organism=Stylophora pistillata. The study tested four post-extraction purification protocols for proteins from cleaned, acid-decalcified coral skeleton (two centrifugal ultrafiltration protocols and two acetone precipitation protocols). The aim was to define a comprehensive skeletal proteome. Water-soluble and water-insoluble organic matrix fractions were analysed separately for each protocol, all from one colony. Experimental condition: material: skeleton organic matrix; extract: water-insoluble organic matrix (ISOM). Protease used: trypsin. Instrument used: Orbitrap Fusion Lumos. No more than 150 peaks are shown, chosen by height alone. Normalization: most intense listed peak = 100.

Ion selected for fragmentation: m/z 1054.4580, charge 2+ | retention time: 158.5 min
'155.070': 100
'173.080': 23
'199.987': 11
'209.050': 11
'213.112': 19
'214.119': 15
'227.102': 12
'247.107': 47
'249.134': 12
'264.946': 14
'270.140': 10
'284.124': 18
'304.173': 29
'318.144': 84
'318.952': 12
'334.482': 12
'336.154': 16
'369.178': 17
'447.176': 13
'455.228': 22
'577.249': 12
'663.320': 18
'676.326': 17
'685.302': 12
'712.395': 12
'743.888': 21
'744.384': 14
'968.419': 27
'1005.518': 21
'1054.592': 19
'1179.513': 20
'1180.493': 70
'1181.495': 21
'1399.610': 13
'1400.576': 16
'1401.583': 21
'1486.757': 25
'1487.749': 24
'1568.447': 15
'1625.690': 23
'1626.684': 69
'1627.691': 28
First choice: YTAFPEGYPNYEVEDGEK [fairly high, 90%]
PTMs: none
Elemental formula: C96H130N20O34
Error: -2.1 ppm
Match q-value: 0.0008
Protein: Uncharacterized protein (AWC38_SpisGene4534, A0A2B4SQ90)
Organism: Stylophora pistillata
Peaks accounted for: [(247.107, "b2-H2O"), (284.124, "int(PEG)"), (318.144, "b3-H2O"), (336.154, "b3"), (577.249, "y5"), (968.419, "y8"), (1179.513, "y10"), (1399.610, "y12"), (1625.690, "y14")]